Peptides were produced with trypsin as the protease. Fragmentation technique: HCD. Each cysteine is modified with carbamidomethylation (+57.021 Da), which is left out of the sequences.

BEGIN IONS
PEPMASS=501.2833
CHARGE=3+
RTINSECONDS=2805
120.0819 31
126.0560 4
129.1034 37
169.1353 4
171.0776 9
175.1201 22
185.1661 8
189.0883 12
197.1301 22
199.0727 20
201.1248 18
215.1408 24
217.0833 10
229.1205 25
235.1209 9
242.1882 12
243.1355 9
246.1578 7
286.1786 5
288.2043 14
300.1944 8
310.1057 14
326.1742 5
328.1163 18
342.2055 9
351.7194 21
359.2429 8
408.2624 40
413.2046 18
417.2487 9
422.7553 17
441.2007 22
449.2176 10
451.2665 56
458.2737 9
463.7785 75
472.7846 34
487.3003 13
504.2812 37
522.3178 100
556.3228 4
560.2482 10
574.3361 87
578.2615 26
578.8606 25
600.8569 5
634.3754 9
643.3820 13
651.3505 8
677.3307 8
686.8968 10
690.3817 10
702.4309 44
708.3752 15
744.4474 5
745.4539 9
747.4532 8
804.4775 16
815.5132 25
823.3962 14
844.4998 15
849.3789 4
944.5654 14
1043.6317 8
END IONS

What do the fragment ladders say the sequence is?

The precursor's neutral mass is 1500.828 Da, given m/z 501.2833 and charge 3+.

Series: y; read from: C-terminus; start: water plus a proton (19.018):
y1 175.1201: +156.1023 = R
y2 246.1578: +71.0377 = A
y3 359.2429: +113.0851 = L/I
y4 487.3003: +128.0574 = Q
y5 574.3361: +87.0358 = S
y6 702.4309: +128.0948 = K
y7 815.5132: +113.0823 = L/I
y8 944.5654: +129.0522 = E
y9 1043.6317: +99.0663 = V
Remaining mass between the last y ion and MH+: 458.20 = an unresolved gap

What the steps support is [458.20 Da]VELKSQLAR; they leave the rest open. Mass does not tell L from I, so L stands for either.

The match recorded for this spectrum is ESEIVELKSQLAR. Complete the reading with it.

ESEI accounts for the 458.20 gap (calc. 458.201).
Calculated mass 1500.815 Da; observed 1500.828 Da.

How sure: 99%
Peak annotations: 175.1201 y(1), 189.0883 a(2), 199.0727 b(2)-H2O, 201.1248 int VE-CO, 215.1408 int EI-CO, 217.0833 b(2), 229.1205 int VE, 242.1882 int LK, 243.1355 int EI, 246.1578 y(2), 328.1163 b(3)-H2O, 342.2055 int EIV, 351.7194 y(6) 2+, 359.2429 y(3), 408.2624 y(7) 2+, 441.2007 b(4)-H2O, 463.7785 y(8)-H2O 2+, 472.7846 y(8) 2+, 487.3003 y(4), 522.3178 y(9) 2+, 556.3228 y(5)-H2O, 574.3361 y(5), 578.8606 y(10) 2+, 634.3754 y(11)-H2O 2+, 643.3820 y(11) 2+, 686.8968 y(12) 2+, 702.4309 y(6), 815.5132 y(7), 944.5654 y(8), 1043.6317 y(9)